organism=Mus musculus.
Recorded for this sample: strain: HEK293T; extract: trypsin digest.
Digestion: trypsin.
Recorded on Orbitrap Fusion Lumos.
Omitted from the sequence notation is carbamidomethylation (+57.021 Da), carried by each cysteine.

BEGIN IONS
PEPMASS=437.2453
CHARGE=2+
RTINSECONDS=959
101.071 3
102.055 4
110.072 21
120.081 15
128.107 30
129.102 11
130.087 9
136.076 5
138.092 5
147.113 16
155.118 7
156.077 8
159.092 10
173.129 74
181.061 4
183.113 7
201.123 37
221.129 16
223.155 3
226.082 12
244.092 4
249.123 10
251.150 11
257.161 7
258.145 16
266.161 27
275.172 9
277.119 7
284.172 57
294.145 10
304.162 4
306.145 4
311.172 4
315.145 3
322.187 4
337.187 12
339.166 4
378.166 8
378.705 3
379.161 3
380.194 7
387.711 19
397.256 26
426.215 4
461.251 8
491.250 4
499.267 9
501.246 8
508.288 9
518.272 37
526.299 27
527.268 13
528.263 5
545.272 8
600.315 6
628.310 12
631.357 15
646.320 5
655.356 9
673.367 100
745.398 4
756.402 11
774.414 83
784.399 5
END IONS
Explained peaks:
y1 +K	147.113
y2 +H	284.172
y3 +I	397.256
y4 +E	526.299
y5 +F	673.367
y5++	337.187
y6 +T	774.414
y6++	387.711
b2 +VT	201.123
y1-H2O	129.102
y1-NH3	130.087
y2-H2O	266.161
y4-H2O	508.288
y5-H2O	655.356
y6-H2O	756.402
y6-H2O++	378.705
b2-H2O	183.113
a2	173.129
internal TF-CO	221.129
internal IH-CO	223.155
internal TF	249.123
internal IH	251.150
internal FE	277.119
internal TFE	378.166
internal EIH	380.194
internal TFEI	491.250
imm(E)	102.055
imm(H)	110.072
imm(F)	120.081
Best match: VTFEIHK 0.99
Monoisotopic mass: 872.4756 Da
Precursor error: +0.5 ppm
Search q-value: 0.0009
Protein: Lipopolysaccharide-responsive and beige-like anchor protein (Lrba, Q9ESE1)
Measured neutral mass: 872.476 Da